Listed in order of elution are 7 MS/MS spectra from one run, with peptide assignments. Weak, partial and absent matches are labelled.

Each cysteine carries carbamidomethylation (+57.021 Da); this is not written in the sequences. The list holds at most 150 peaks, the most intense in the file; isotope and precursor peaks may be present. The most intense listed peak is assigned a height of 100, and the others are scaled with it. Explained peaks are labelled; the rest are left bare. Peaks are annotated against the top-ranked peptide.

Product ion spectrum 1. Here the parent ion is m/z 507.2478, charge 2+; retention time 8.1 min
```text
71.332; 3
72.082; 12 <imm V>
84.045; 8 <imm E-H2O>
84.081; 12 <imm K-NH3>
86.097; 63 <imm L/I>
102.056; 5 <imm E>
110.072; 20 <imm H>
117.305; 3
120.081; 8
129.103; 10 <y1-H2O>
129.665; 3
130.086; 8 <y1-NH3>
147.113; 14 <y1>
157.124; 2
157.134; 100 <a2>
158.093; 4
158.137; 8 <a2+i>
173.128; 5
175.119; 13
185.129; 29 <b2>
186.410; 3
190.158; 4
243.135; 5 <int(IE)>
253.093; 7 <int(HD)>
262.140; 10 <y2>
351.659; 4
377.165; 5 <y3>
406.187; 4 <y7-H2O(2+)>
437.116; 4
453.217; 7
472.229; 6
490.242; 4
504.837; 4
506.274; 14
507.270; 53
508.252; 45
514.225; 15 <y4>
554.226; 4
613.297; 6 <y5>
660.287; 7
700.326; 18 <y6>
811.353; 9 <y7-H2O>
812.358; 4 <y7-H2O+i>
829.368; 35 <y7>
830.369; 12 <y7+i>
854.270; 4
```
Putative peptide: AIESVHDDK, 99%
Precursor error: -1.5 ppm

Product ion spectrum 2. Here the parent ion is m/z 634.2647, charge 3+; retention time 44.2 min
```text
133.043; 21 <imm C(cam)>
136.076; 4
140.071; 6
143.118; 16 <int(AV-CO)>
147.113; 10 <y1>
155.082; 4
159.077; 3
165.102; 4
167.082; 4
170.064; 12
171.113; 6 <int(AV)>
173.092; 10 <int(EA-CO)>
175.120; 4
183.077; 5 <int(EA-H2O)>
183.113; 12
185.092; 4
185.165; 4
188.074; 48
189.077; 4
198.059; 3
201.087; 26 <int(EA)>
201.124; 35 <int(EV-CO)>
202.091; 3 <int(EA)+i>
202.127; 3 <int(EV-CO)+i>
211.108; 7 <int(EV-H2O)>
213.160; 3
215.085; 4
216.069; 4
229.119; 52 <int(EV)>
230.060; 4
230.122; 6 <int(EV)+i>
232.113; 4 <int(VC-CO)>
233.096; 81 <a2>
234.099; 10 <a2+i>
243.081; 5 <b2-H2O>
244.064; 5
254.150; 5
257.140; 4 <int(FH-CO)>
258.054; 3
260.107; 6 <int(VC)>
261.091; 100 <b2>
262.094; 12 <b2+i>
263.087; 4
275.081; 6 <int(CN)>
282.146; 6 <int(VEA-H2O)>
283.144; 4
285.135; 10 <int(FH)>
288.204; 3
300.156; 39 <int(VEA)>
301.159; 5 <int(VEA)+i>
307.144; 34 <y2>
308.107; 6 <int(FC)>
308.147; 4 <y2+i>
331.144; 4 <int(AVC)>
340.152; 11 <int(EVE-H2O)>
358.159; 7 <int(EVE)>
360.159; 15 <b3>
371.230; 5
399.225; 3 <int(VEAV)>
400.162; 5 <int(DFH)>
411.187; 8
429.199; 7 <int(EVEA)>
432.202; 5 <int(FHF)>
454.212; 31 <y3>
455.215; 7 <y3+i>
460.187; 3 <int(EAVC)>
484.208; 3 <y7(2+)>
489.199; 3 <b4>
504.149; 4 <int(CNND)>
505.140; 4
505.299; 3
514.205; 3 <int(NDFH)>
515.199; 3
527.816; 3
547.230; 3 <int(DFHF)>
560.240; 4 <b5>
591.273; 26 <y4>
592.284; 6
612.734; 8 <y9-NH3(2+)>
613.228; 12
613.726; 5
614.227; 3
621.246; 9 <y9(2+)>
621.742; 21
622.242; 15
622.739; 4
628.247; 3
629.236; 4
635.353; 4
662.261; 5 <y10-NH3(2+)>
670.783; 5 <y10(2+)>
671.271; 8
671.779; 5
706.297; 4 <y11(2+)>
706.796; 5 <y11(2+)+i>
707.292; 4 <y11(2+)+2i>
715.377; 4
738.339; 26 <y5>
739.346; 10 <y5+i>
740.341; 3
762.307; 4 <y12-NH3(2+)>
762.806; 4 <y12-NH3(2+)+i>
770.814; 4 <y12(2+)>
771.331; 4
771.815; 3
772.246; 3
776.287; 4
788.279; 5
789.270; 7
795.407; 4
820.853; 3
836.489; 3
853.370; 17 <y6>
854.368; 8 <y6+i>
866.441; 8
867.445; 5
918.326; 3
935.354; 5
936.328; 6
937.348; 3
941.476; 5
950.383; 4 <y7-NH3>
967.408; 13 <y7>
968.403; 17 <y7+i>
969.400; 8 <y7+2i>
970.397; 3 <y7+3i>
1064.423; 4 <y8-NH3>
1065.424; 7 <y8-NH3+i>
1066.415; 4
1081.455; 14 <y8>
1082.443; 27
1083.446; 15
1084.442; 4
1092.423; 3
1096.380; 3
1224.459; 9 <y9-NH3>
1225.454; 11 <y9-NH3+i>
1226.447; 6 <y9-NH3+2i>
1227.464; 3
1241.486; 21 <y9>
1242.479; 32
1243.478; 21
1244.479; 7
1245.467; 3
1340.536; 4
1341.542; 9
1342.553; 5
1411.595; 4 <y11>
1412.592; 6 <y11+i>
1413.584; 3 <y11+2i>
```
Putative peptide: MEVEAVCNNDFHFCK at M+1, 80%; or MEVEAVCN[+0.9840]NDFHFCK, 5%; or something unlisted, 15%

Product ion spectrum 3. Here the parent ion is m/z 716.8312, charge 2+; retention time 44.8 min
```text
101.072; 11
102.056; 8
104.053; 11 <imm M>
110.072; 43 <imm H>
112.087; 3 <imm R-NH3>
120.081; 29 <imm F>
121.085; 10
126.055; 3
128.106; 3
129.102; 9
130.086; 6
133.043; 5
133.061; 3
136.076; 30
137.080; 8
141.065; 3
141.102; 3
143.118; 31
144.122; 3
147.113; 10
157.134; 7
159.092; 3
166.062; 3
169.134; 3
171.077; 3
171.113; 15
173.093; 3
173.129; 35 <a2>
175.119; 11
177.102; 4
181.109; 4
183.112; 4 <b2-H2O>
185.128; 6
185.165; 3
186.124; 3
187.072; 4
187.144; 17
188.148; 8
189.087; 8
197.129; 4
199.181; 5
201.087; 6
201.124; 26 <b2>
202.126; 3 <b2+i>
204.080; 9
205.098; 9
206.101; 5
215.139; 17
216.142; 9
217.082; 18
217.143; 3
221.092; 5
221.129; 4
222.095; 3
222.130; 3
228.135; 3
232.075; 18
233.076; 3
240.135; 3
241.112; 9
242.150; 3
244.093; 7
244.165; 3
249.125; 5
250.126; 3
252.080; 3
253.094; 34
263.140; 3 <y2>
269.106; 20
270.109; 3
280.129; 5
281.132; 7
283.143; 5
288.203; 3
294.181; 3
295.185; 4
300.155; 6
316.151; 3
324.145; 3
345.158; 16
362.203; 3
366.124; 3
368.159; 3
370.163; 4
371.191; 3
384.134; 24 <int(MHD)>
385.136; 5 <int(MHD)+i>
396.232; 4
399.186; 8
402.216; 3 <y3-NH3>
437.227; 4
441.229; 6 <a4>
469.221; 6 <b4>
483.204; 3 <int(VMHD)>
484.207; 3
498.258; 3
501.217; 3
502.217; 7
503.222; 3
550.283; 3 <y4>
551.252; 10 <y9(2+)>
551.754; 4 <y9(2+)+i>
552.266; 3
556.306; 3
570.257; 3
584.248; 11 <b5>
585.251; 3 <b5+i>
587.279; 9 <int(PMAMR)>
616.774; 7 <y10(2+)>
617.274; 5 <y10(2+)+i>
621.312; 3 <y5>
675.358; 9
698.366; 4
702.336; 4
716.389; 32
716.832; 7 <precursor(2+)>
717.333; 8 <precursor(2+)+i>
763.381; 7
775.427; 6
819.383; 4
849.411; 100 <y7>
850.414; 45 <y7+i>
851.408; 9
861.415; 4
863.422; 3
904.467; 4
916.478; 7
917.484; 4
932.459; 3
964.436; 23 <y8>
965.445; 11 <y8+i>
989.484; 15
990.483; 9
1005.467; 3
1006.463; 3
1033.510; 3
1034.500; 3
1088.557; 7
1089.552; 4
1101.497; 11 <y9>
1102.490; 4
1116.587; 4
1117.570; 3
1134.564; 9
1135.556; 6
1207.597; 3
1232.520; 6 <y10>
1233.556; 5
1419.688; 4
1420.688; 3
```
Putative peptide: TVMHDPMAMRPF, 99%
Precursor error: +1.2 ppm

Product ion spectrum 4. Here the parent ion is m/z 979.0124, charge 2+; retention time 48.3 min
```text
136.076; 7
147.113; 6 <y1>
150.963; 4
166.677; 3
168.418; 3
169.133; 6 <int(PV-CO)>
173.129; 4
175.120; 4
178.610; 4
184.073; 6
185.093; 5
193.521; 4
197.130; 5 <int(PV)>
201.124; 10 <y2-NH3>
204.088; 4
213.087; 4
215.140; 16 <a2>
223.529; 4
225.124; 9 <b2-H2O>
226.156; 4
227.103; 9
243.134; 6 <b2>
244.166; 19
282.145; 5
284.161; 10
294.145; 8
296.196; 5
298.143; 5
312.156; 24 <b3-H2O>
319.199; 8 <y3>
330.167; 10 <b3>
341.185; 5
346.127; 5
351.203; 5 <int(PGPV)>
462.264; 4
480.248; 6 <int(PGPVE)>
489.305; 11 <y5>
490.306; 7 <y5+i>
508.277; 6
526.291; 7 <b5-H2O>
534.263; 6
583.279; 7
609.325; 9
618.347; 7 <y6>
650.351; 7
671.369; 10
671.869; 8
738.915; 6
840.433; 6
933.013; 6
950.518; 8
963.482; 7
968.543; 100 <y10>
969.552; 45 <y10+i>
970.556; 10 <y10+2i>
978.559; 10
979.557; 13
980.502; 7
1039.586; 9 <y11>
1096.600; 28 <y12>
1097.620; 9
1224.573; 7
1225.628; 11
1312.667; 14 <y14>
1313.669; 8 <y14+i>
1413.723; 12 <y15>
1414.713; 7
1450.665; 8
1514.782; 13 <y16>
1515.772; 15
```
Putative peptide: ELSITTSEGAPGPVEGLTAK, 99%
Precursor error: +2.6 ppm

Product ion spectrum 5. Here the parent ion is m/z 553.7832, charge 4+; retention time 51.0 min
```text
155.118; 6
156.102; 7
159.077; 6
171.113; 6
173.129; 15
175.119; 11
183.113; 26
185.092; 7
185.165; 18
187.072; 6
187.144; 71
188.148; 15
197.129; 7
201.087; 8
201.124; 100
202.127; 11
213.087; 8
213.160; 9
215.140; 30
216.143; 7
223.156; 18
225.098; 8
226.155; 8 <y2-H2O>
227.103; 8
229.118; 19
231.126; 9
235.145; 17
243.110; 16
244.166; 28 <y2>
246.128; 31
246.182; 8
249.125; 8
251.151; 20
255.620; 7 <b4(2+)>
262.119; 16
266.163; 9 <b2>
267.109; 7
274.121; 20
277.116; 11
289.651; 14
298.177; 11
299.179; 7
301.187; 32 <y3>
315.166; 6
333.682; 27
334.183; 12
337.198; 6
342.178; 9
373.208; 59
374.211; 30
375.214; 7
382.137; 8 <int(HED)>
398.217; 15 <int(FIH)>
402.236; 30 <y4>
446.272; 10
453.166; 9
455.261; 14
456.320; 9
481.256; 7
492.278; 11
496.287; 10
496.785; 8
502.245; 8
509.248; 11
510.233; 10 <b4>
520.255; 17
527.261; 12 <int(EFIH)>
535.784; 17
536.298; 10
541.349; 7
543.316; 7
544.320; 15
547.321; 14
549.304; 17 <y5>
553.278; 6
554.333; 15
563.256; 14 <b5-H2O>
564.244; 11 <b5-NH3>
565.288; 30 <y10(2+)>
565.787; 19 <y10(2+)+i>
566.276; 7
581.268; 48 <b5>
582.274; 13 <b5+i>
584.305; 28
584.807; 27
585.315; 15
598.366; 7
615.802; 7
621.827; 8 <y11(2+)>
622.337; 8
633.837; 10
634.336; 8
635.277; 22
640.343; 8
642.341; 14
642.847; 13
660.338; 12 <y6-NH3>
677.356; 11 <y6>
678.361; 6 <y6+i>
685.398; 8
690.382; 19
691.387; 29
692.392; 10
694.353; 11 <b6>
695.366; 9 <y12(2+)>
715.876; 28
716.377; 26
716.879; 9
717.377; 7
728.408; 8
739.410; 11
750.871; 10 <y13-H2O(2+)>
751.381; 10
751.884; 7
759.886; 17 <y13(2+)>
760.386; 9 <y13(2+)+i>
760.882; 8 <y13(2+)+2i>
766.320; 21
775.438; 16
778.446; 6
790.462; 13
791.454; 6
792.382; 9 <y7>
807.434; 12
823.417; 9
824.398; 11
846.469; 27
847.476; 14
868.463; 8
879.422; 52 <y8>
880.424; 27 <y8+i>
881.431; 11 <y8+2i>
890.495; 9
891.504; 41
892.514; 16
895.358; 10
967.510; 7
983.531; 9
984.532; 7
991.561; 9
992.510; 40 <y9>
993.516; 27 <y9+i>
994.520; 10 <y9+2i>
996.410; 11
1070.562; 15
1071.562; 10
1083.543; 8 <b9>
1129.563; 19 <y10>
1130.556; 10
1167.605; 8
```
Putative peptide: KHEDAIEFIHISDQFTGPK, 99%
Precursor error: +3.5 ppm

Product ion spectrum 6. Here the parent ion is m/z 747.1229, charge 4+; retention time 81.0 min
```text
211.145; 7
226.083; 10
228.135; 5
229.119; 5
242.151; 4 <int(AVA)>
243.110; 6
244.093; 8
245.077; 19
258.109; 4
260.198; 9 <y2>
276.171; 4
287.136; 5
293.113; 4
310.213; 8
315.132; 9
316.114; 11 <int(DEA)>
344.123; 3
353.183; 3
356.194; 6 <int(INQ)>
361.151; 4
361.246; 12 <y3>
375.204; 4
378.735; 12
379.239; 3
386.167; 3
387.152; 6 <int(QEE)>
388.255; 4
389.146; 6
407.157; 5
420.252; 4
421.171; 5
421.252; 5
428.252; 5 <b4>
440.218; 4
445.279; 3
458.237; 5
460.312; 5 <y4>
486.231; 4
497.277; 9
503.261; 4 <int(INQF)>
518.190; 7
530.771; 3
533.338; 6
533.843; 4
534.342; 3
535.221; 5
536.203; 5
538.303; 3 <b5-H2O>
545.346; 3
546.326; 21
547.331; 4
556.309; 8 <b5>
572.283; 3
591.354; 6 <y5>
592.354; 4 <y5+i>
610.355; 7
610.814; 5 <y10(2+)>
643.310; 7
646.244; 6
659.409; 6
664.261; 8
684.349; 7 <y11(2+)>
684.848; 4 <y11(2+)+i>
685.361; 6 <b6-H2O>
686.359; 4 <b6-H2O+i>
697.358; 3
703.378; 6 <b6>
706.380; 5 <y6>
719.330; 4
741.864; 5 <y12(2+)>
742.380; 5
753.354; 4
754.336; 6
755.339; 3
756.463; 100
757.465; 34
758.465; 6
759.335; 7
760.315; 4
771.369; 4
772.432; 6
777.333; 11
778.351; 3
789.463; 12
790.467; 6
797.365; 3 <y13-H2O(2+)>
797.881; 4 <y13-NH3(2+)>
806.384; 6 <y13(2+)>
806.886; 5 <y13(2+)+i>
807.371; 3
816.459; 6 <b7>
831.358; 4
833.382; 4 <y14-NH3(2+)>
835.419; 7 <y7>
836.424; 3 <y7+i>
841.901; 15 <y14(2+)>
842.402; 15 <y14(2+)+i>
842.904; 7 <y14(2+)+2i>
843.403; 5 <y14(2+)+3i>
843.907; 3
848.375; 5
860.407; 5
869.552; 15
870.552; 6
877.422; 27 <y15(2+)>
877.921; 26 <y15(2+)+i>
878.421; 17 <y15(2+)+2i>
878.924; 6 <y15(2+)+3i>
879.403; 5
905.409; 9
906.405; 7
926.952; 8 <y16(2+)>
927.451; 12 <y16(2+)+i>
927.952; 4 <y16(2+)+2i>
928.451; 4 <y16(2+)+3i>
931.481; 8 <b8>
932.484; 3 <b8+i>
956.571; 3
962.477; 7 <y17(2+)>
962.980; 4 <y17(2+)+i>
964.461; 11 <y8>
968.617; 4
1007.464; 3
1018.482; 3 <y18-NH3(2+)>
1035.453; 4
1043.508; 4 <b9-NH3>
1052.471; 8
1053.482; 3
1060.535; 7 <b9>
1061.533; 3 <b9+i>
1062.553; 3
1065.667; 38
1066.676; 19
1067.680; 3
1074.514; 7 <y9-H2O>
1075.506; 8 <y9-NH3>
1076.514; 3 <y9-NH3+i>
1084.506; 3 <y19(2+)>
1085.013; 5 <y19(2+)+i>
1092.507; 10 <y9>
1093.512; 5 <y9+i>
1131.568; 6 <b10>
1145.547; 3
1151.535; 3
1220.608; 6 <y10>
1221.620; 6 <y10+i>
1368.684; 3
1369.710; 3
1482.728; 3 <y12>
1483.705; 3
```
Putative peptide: TVINQFLDEAVAAEDFKQEEDMVTLK at M+2, 99%

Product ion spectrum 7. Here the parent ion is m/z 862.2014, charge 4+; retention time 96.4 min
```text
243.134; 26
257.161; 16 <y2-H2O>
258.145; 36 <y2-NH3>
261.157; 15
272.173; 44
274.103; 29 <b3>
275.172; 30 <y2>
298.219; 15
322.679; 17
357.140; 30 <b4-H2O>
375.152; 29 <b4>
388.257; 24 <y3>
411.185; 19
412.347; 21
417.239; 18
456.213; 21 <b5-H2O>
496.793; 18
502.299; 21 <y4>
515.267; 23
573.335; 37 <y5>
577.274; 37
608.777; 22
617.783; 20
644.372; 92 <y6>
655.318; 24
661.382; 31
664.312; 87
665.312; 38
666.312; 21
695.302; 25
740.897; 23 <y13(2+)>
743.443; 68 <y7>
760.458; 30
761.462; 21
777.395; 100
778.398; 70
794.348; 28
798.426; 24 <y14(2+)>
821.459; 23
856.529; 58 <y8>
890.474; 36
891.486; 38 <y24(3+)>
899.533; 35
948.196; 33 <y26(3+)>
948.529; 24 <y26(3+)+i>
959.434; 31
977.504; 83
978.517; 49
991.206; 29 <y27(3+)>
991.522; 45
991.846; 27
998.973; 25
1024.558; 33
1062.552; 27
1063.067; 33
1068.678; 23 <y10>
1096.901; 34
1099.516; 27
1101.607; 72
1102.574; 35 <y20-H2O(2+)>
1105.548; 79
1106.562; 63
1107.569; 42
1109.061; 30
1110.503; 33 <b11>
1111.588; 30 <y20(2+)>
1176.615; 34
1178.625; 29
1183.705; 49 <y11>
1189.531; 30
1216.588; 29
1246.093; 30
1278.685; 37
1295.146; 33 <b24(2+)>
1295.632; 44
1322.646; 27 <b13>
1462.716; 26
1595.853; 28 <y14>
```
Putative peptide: SADTVEGIAHELVTAELIDCHDLVIVAANLQK at M+1, 99%

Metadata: Digestion protease: trypsin. The technique used to fragment the peptides was HCD.